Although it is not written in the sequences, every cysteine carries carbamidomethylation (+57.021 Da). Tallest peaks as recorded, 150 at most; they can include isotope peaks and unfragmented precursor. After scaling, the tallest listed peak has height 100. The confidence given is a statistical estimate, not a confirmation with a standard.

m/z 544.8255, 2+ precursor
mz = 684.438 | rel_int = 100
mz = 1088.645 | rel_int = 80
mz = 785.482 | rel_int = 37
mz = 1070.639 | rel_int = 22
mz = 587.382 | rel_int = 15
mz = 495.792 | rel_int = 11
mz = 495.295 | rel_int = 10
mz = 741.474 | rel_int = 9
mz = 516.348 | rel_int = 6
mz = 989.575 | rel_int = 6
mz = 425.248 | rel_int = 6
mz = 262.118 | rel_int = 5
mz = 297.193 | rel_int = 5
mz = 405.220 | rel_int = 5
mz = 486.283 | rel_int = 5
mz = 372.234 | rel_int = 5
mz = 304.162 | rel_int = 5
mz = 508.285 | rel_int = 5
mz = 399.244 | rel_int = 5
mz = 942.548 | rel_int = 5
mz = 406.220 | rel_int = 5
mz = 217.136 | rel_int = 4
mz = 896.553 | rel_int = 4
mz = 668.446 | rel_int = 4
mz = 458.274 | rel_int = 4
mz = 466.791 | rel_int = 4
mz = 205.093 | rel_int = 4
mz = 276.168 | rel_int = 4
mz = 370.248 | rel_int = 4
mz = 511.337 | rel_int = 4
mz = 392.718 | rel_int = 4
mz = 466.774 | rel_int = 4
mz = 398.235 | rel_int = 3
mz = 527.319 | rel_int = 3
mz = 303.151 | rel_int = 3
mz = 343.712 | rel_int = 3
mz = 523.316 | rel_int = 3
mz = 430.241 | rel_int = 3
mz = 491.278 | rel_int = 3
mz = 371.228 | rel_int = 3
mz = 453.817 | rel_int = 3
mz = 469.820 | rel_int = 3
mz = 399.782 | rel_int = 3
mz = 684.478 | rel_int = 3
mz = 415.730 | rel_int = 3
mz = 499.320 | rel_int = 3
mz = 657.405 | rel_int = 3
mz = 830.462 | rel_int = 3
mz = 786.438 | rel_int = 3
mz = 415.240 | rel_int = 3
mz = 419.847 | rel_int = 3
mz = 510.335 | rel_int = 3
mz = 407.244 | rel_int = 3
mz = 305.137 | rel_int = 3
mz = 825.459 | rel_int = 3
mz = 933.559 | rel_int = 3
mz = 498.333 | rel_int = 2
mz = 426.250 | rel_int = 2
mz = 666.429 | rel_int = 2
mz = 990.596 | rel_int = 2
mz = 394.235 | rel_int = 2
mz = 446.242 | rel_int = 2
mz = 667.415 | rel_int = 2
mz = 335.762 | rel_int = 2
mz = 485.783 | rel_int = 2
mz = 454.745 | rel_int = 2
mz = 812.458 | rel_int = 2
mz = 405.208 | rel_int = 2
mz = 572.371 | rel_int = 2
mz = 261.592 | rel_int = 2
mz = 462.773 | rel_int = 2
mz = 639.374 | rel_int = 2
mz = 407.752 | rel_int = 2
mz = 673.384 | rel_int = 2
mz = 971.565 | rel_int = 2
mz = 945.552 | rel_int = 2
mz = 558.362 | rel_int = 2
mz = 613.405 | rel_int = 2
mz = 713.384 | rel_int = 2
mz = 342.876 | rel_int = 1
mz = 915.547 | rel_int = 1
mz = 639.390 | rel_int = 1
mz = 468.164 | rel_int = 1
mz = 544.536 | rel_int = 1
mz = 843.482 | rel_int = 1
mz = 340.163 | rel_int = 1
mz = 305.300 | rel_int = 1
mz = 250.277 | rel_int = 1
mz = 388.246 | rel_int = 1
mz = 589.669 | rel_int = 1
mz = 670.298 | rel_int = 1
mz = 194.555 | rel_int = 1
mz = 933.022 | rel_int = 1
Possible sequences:
1) VGFTPAKQLK	very high
Matched intensity: 62%
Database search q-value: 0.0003
From protein: DNA-binding protein HU (CCNA_02416, A0A0H3CAE3)
Residues: 78-87
Organism: Caulobacter vibrioides
Residues whose order the peaks leave open: none
Peak annotations:
388.246: y3+ +QLK
516.348: y4+ +K
587.382: y5+ +A
684.438: y6+ +P
785.482: y7+ +T
466.774: y8++ +F
989.575: y9+ +G
495.295: y9++
304.162: b3+ +VGF
405.208: b4+ +T
415.240: b8++
942.548: b9+ +L
371.228: y3-NH3+
499.320: y4-NH3+
667.415: y6-NH3+
915.547: y8-NH3+
458.274: y8-NH3++
971.565: y9-H2O+
486.283: y9-H2O++
462.773: b9-H2O++
276.168: a3+
1088.645: p+
297.193: int PAK
398.235: int TPAK
425.248: int PAKQ
426.250: int PAKQ 13C
495.792: y9++ 13C

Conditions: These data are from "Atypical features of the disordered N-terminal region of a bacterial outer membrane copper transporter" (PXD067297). Organism of origin: Caulobacter vibrioides NA1000. Experimental condition: strain: NA1000; medium: PYE. Digestion was done with trypsin. Run on timsTOF Pro.